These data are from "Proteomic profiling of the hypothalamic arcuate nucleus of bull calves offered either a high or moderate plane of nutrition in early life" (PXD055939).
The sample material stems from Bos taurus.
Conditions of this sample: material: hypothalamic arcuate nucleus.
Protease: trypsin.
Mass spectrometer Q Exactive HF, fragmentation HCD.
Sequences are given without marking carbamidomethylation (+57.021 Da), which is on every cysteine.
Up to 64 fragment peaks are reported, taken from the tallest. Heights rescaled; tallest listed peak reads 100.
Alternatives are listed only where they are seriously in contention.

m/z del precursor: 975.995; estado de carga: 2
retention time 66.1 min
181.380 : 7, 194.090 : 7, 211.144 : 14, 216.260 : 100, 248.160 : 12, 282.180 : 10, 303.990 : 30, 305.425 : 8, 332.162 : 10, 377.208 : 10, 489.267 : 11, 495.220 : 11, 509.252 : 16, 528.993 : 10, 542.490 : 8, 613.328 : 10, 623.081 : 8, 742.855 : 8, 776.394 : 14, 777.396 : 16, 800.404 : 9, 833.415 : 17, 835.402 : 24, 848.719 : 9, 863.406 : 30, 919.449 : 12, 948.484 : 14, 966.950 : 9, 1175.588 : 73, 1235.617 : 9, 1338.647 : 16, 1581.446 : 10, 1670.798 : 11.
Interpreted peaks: b2 (211.144), y2 (248.160), b3 (282.180), int PSF (332.162), int PSFY (495.220), b6 (613.328), b7 (776.394), y15²⁺ (835.402), y17²⁺ (919.449), y11 (1175.588), y12 (1338.647)
Call: LPAPSFYPSGSQTQIETK 90%
Calculated monoisotopic mass: 1949.9735 Da; Protein match: Dystonin (DST, A0AAA9SCC2); Precursor neutral mass: 1949.975 Da